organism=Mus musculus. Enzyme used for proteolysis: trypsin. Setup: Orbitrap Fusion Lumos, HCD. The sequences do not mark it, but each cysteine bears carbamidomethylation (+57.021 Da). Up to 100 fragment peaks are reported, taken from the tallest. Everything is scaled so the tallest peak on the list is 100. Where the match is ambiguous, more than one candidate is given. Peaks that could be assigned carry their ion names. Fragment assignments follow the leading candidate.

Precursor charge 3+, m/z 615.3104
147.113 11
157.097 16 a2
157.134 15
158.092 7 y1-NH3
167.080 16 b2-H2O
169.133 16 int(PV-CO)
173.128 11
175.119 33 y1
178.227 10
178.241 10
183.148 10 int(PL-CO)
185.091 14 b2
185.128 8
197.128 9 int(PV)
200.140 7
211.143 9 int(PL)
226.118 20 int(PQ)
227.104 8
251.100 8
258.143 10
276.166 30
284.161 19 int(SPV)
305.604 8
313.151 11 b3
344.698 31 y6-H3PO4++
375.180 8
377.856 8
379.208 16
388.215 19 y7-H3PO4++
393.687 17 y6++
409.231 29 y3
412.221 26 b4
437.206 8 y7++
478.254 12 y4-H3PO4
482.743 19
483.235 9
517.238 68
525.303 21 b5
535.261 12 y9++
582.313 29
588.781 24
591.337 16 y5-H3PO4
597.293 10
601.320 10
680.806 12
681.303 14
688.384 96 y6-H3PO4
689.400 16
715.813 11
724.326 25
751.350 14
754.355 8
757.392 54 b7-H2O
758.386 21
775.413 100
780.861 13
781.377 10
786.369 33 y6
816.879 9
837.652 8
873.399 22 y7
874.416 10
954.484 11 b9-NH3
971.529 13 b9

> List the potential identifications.
SPQVLYSPVSPLS(ph)PHR (99%)